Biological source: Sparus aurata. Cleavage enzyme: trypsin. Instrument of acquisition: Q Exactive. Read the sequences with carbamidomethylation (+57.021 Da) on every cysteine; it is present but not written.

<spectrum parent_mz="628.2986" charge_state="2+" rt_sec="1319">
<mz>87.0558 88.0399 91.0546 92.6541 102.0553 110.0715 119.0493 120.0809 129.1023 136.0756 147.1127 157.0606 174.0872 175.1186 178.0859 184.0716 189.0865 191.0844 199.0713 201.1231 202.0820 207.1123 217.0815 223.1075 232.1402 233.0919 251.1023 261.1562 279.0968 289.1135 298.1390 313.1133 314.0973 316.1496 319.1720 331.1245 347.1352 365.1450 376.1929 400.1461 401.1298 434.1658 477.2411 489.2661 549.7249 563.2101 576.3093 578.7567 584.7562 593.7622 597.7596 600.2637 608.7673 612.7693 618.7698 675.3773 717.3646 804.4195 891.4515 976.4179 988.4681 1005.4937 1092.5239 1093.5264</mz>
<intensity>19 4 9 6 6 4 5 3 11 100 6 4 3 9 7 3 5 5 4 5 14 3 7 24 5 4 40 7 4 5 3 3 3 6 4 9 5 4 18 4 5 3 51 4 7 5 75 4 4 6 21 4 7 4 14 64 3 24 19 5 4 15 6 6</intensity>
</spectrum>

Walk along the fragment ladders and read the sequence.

Precursor: m/z 628.2986; charge: 2+; neutral mass: 1254.583 Da.

Start at 19.018 (water plus a proton) and follow the y series from the C-terminus:
y1 175.1186: +156.1008 = R
y2 232.1402: +57.0216 = G
y3 319.1720: +87.0318 = S
y4 376.1929: +57.0209 = G
y5 477.2411: +101.0482 = T
y6 576.3093: +99.0682 = V
y7 675.3773: +99.0680 = V
y8 804.4195: +129.0422 = E
y9 891.4515: +87.0320 = S
y10 1005.4937: +114.0422 = N
y11 1092.5239: +87.0302 = S
From the final y ion to the full peptide (MH+): 163.07 = Y

b-ion ladder, read starting at the N-terminus, from a single proton (1.007):
b2 251.1023: +250.0950 = a gap that may be S + Y (this step gives no order)
b3 365.1450: +114.0427 = N

Match: YSNSEVVTGSGR, calculated mass 1254.584 Da.

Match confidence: confident
Identified fragments:
87.0558  immonium N
102.0553  immonium E
136.0756  immonium Y
174.0872  int. SN-CO
175.1186  y1
184.0716  int. SN-H2O
189.0865  int. SE-CO
199.0713  int. SE-H2O
201.1231  int. VT
202.0820  int. SN
217.0815  int. SE
223.1075  a2
232.1402  y2
233.0919  b2-H2O
251.1023  b2
289.1135  int. SNS
298.1390  int. SEV-H2O
313.1133  int. NSE-H2O
316.1496  int. SEV
319.1720  y3
331.1245  int. NSE
347.1352  b3-H2O
365.1450  b3
376.1929  y4
434.1658  b4-H2O
477.2411  y5
563.2101  b5-H2O
576.3093  y6
675.3773  y7
804.4195  y8
891.4515  y9
988.4681  y10-NH3
1005.4937  y10
1092.5239  y11
1093.5264  y11 M+1